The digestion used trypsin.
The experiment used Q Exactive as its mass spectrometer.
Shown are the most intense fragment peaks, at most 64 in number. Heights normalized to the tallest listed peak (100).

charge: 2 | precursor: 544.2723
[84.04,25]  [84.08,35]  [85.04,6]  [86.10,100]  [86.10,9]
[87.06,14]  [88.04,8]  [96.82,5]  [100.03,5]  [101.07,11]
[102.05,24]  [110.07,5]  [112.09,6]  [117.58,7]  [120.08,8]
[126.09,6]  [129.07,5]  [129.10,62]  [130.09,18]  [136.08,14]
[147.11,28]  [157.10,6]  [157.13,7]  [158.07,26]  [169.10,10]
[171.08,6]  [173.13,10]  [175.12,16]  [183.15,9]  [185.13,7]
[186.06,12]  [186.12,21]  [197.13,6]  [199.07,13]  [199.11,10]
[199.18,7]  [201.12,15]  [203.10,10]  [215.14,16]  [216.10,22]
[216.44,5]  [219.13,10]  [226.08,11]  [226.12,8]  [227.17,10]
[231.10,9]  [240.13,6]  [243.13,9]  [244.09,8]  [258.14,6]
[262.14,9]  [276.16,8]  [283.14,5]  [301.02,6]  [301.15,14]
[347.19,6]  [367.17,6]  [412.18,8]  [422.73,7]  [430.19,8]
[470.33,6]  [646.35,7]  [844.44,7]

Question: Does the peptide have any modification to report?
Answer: None.

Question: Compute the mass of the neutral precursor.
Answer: 1086.530 Da, which is the difference m/z − 1.00728 multiplied by 2.

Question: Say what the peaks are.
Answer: 147.11 (y1), 276.16 (y2), 347.19 (y3), 646.35 (y5), 844.44 (y7), 422.73 (y7++), 244.09 (b2), 129.10 (y1-H2O), 130.09 (y1-NH3), 258.14 (y2-H2O), 226.08 (b2-H2O), 87.06 (a1), 216.10 (a2), 84.04 (immonium E-H2O), 84.08 (immonium K-NH3), 86.10 (immonium L/I), 102.05 (immonium E)

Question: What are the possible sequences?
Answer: NEPTWLAEK
Confidence: 0.98

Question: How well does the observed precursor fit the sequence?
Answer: Taking 544.2746 as the calculated m/z, the error equals -4.2 ppm.